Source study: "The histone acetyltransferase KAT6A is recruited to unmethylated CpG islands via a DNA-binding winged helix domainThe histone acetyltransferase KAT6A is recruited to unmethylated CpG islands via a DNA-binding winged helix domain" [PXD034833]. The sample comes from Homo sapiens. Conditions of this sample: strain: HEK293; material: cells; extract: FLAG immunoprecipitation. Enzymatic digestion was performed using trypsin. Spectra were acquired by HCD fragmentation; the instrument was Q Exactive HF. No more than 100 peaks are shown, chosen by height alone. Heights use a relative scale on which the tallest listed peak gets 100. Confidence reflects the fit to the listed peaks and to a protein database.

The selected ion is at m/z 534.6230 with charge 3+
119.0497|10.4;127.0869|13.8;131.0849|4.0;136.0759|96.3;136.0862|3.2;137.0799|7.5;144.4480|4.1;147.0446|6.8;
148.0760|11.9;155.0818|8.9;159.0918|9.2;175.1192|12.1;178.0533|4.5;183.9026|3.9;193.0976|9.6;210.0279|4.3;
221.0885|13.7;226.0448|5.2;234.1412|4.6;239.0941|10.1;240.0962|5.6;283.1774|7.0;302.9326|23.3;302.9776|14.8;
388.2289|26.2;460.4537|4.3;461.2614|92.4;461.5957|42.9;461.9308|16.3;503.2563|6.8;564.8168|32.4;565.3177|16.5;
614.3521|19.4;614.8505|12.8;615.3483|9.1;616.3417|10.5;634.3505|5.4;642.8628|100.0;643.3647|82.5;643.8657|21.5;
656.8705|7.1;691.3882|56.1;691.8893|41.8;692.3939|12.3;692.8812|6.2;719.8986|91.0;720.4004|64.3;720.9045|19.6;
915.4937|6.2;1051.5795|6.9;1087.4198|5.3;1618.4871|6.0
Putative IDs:
* YGPGVGRIWLDNVR - 99%
Molecular formula: C73H112N22O19
Calculated monoisotopic mass: 1600.8474 Da
Precursor error: -0.1 ppm
Matched intensity: 86%
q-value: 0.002
Protein match: CD5 antigen-like (CD5L, O43866)
Residues: 301-314
Protein's organism: Homo sapiens
Matched peaks: 642.8628 [y11++] | 136.0759 [imm Y] | 461.2614 [y12+++] | 719.8986 [y13++] | 643.3647 [y11++ iso1] | 720.4004 [y13++ iso1] | 691.3882 [y12++] | 461.5957 [y12+++ iso1] | 691.8893 [y12++ iso1] | 564.8168 [y9++] | 388.2289 [y3+] | 643.8657 [y11++ iso2] | 720.9045 [y13++ iso2] | 614.3521 [y10++] | 565.3177 [y9++ iso1] | 461.9308 [y12+++ iso2] | 127.0869 [internal-GP-CO] | 221.0885 [b2+] | 614.8505 [y10++ iso1] | 692.3939 [y12++ iso2] | 175.1192 [y1+] | 616.3417 [y5+] | 193.0976 [a2+] | 159.0918 [imm W] | 615.3483 [y10++ iso2] | 155.0818 [internal-GP] | 137.0799 [imm Y iso1] | 503.2563 [y4+] | 915.4937 [y7+] | 634.3505 [y11-NH3++]